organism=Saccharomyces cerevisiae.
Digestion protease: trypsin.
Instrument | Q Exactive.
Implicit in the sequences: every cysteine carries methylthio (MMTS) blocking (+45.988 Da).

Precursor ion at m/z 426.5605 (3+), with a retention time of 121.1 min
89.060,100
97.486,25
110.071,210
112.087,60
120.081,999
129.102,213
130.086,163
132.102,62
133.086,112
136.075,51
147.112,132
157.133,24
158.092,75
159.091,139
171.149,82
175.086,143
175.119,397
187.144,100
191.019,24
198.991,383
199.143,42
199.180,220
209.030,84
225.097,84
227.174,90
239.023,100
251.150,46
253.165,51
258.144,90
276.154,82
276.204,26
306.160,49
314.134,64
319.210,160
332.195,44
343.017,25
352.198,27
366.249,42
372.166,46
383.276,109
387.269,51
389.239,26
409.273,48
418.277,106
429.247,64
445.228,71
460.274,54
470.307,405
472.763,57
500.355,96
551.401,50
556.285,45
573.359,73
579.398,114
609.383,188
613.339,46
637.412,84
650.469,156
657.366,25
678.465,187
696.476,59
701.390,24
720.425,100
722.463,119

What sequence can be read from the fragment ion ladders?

With m/z 426.5605 and charge 3+, the precursor has a neutral mass of 1276.660 Da.

y ions, from the C-terminus, starting at water plus a proton (19.018):
y1 147.112: +128.094 = K
y2 276.154: +129.042 = E
y3 389.239: +113.085 = L/I
y4 460.274: +71.035 = A
y5 573.359: +113.085 = L/I
y6 720.425: +147.066 = F
MH+ minus the last y ion: 557.24 = a gap (residues unknown)

Reading, N- to C-terminus: [557.24]FLALEK (unresolved stretches are given as masses). Leu and Ile weigh the same, so both are written L.

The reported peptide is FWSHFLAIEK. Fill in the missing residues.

- FWSH: calculated 557.239, observed 557.24
Total: 1276.660 Da calculated, 1276.660 Da from the precursor.

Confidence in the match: 0.99
Ions assigned: 120.081 Imm-F; 129.102 y_1-H2O+; 110.071 Imm-H; 130.086 y_1-NH3+; 159.091 Imm-W; 147.112 y_1+; 720.425 y_6+; 258.144 y_2-H2O+; 276.154 y_2+; 573.359 y_5+; 429.247 y_7++; 472.763 y_8++; 460.274 y_4+; 306.160 a_2+; 372.166 int(SHF); 332.195 int(FLA); 389.239 y_3+